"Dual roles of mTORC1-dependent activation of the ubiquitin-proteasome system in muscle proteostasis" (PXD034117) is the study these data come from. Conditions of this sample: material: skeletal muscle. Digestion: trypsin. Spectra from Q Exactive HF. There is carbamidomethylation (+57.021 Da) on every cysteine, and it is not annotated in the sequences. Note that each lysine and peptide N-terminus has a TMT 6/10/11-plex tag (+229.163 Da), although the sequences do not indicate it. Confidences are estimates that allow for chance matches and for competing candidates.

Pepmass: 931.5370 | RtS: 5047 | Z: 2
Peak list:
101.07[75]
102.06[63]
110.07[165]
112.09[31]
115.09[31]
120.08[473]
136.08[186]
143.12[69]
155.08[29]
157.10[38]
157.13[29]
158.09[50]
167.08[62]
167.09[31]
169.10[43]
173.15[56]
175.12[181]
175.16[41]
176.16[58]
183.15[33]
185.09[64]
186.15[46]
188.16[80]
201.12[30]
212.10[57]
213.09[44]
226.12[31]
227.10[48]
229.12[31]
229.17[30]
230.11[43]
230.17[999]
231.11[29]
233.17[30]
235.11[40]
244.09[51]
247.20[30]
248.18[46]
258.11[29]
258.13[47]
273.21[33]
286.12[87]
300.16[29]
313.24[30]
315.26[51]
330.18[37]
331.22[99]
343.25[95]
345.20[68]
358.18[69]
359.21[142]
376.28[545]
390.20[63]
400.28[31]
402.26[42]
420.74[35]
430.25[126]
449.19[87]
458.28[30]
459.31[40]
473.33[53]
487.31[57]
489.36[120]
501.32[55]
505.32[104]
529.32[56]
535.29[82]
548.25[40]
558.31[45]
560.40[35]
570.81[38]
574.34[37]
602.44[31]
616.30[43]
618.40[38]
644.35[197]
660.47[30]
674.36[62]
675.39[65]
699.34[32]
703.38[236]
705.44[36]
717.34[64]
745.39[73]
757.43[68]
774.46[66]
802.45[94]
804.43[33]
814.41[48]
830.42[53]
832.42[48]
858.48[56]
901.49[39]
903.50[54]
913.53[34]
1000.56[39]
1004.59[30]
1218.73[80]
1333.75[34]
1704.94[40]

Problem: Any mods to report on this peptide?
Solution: No reportable modification.

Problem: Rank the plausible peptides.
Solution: EAVDLTQTAFVVIAR
Confidence in the match: confident, 99%

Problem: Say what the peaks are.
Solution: 101.07 is Q immonium | 102.06 is E immonium | 112.09 is R-NH3 immonium | 120.08 is F immonium | 158.09 is y1-NH3 | 175.12 is y1 | 230.17 is intact tag | 331.22 is a1 | 359.21 is b1 | 402.26 is a2 | 430.25 is b2 | 501.32 is a3 | 529.32 is b3 | 644.35 is b4 | 757.43 is b5 | 858.48 is b6 | 1004.59 is y9 | 1218.73 is y11 | 1333.75 is y12

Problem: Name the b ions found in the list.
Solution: b1, b2, b3, b4, b5 and b6.